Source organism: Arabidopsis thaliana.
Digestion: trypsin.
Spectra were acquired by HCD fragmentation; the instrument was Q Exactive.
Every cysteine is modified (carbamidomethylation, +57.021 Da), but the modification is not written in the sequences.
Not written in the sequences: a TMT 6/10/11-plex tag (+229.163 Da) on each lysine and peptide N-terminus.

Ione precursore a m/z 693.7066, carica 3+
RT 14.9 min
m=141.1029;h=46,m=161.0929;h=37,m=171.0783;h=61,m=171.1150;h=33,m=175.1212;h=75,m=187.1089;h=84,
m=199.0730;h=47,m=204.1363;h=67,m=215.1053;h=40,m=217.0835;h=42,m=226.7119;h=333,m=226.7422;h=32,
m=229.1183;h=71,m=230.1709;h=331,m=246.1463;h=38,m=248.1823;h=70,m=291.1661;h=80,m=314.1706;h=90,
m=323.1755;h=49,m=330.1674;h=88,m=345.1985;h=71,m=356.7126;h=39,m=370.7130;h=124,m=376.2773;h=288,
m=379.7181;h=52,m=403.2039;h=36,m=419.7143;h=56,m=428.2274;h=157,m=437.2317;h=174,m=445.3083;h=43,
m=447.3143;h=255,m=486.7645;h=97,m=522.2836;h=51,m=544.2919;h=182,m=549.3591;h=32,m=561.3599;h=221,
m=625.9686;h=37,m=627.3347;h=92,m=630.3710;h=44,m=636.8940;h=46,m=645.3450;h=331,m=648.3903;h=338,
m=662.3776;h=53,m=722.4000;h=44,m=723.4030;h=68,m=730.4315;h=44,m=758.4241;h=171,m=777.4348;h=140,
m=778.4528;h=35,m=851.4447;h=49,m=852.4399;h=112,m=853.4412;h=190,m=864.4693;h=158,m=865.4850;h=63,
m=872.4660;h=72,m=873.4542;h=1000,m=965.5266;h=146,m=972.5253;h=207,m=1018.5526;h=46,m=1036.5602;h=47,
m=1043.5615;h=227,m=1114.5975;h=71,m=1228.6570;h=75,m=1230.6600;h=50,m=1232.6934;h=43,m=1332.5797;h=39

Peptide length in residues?
Residue count: 16.

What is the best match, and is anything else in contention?
EGQTIDVAATSESNAK
Match confidence: 90%
Could also be: none found

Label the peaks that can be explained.
y1 +K: 376.2773
y2 +A: 447.3143
y3 +N: 561.3599
y4 +S: 648.3903
y5 +E: 777.4348
y6 +S: 864.4693
y8 +AT: 1036.5602
b3 +EGQ: 544.2919
b4 +T: 645.3450
b5 +I: 758.4241
b6 +D: 873.4542
b7 +V: 972.5253
b8 +A: 1043.5615
b9 +A: 1114.5975
y4-H2O: 630.3710
y15-NH3²⁺: 852.4399
b4-H2O: 627.3347
a5: 730.4315
internal VA: 171.1150
internal DV-CO: 187.1089
internal SE-H2O: 199.0730
internal DV: 215.1053
internal SE: 217.0835
internal ID: 229.1183
internal TID: 330.1674
whole tag: 230.1709
y6+i: 865.4850

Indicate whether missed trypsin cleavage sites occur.
The peptide contains none.